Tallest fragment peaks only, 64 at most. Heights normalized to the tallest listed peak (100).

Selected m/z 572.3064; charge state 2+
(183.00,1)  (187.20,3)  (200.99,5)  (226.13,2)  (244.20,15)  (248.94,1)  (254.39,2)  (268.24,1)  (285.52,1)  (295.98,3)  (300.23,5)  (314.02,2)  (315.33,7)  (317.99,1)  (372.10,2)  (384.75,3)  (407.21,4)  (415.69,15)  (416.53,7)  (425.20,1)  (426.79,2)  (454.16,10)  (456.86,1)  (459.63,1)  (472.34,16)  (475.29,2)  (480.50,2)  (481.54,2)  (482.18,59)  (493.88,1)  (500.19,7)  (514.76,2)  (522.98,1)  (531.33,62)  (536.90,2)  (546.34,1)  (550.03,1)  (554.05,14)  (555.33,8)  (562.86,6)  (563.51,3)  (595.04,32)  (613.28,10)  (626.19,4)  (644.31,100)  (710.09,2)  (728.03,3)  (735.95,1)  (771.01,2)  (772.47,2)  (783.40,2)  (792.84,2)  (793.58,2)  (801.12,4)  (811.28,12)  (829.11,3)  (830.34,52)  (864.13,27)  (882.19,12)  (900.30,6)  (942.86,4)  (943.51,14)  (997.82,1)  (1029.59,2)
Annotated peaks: b2 = 200.99 | y2 = 244.20 | b3-18 = 295.98 | y3 = 315.33 | y7^2 = 415.69 | y8^2 or a4 = 472.34 | b4-18 = 482.18 | b4 = 500.19 | y5 = 531.33 | b5 = 613.28 | y6-18 = 626.19 | y6 = 644.31 | b7-18 = 811.28 | y7 = 830.34 | b8 = 900.30 | y8 = 943.51
Matches:
1) EALWLDTAPK (0.99)
Formula: C53H82N12O16
Mass error: +0.9 ppm
Intensity explained: 66%
Cleavages seen: 6 of 9
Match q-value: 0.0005

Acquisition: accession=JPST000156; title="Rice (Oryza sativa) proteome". The sample was taken from Oryza sativa. The sample: material: undifferentiated cultured cells; extract: tryptic digest; fraction: SCX fraction 1. The protease here was trypsin. Spectra were acquired on LTQ Orbitrap. Fragment tolerance: 0.5 m/z.